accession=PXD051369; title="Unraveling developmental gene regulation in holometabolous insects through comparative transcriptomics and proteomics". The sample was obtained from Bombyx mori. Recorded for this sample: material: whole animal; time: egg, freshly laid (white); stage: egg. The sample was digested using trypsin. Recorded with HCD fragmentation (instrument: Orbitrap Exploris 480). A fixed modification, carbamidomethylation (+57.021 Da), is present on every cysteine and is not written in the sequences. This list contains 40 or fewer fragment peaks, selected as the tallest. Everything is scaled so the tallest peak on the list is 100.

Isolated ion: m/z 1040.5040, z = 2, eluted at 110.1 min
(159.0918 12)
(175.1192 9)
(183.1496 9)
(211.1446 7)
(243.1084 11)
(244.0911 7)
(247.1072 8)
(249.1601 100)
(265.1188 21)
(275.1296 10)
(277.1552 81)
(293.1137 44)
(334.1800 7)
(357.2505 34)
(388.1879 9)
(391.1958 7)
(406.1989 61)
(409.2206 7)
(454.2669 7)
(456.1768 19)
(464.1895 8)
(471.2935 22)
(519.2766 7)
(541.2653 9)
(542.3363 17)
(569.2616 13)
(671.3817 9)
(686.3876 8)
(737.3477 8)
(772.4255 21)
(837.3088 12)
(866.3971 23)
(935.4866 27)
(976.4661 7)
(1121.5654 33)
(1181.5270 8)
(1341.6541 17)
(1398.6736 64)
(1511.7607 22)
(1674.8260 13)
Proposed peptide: none found
Precursor neutral mass: 2078.993 Da